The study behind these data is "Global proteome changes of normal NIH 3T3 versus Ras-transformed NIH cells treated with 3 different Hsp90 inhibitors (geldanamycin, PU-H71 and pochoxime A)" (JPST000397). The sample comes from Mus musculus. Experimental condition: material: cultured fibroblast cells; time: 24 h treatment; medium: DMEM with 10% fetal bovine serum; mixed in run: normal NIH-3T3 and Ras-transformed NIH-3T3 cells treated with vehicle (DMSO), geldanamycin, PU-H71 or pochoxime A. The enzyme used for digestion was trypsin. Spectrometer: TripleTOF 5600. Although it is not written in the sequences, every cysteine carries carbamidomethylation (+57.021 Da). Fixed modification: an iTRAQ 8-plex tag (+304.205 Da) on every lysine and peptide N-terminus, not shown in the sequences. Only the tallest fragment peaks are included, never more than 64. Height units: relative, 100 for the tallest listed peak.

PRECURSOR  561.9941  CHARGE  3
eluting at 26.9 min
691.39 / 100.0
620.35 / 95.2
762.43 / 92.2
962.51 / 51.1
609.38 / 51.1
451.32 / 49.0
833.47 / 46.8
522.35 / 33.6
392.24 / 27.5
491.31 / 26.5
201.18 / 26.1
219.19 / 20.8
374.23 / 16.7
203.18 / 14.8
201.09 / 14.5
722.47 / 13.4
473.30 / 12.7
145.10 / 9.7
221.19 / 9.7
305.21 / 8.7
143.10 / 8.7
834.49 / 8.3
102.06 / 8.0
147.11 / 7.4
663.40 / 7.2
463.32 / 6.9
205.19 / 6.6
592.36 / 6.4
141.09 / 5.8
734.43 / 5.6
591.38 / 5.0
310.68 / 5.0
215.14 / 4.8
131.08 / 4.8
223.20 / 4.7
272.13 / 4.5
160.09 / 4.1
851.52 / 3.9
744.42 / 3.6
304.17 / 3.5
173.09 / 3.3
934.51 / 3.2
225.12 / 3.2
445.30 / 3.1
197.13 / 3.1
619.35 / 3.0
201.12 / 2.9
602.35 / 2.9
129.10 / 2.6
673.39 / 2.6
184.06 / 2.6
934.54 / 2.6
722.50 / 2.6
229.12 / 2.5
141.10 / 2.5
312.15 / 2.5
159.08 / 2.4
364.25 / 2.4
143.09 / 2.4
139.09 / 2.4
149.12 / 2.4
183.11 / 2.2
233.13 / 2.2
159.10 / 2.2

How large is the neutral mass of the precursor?
1682.960 Da. Working: subtract the proton mass 1.00728 from the m/z, then multiply by 3.

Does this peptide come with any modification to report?
Nope.

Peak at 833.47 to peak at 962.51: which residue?
The gap comes to 129.04. The residue that fits is glutamate (E), residue mass 129.04.

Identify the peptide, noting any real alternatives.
{"SVEAAAELSAK": "99%"}

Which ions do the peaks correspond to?
691.39 → b4+
620.35 → b3+
762.43 → b5+
962.51 → b7+
609.38 → y3+
451.32 → y1+
833.47 → b6+
522.35 → y2+
392.24 → b1+
491.31 → b2+
201.09 → int EA
722.47 → y4+
473.30 → b2-H2O+
305.21 → intact tag
834.49 → y5-NH3+
102.06 → imm E
663.40 → a4+
463.32 → a2+
592.36 → a3+
734.43 → a5+
591.38 → y3-H2O+
744.42 → b5-H2O+
173.09 → int EA-CO
934.51 → a7+
602.35 → b3-H2O+
229.12 → int VE
364.25 → a1+

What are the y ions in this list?
y1, y2, y3 and y4.